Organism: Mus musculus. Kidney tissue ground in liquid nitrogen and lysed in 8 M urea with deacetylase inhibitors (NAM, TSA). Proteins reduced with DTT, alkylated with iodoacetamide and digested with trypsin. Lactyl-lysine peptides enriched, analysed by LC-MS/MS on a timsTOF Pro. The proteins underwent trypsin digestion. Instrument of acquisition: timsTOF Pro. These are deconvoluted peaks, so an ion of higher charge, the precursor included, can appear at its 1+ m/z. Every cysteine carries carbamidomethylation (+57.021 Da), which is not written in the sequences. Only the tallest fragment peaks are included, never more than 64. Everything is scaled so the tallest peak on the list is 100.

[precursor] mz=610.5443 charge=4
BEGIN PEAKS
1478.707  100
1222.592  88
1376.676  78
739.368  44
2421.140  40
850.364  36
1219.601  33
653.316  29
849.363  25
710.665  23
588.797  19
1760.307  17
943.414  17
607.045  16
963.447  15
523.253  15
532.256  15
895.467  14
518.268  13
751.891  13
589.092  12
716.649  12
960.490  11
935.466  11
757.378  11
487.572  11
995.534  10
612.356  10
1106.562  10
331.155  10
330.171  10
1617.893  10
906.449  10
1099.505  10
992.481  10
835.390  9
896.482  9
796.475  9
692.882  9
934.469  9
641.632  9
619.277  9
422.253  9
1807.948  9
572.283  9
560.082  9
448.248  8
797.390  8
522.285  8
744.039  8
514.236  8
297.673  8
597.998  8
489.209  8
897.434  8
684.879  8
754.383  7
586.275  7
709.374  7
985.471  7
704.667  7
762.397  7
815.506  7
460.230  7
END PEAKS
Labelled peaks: 619.28 -> y4 | 588.80 -> y8²⁺ | 653.32 -> y9²⁺ | 1376.68 -> y10 | 518.27 -> b4 | 849.36 -> b7 | 532.26 -> b9²⁺ | 739.37 -> b12²⁺ | 523.25 -> b9-H2O²⁺
Matches: {"YKPESDELTAEK(hib)ITEFCHR": "35%"}